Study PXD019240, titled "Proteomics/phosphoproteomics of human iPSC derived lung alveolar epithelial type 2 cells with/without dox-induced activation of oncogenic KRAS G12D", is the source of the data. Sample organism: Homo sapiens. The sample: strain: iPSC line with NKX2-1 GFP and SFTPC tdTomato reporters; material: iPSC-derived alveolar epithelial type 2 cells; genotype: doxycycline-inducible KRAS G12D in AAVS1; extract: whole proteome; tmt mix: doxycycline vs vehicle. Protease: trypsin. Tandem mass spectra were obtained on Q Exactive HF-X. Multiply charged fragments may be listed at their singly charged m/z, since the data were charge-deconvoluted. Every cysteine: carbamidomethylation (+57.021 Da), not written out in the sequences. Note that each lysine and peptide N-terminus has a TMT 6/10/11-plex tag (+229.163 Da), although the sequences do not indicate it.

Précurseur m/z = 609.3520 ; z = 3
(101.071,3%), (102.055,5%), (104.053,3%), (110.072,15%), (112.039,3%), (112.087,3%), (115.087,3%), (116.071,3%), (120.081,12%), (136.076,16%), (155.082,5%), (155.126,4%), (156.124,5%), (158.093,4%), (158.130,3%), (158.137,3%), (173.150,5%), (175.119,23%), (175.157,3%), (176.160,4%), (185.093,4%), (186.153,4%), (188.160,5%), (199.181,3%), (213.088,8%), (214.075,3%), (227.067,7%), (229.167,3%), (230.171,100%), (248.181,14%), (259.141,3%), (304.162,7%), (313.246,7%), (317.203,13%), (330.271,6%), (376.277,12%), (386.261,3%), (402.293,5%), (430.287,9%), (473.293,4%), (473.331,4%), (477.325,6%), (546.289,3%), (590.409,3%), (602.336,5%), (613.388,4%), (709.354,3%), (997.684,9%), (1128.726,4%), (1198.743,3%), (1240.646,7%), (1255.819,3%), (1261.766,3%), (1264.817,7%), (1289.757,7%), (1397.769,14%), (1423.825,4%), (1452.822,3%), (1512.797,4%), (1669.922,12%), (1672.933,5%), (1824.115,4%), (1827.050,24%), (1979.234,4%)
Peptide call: SIPLKMCYVTR - 99%
Modified residues: only the fixed ones | Mass error: -1.0 ppm | Intensity explained: 39% | Bond coverage: 5 of 10 | Species: Homo sapiens | Measured neutral mass: 1825.034 Da
Ions assigned: 175.12 = y1, 317.20 = b1, 430.29 = b2, 997.68 = b5, 1128.73 = b6, 158.09 = y1-NH3, 259.14 = y2-NH3, 402.29 = a2, 104.05 = M immonium, 112.09 = R-NH3 immonium, 136.08 = Y immonium, 230.17 = cleaved tag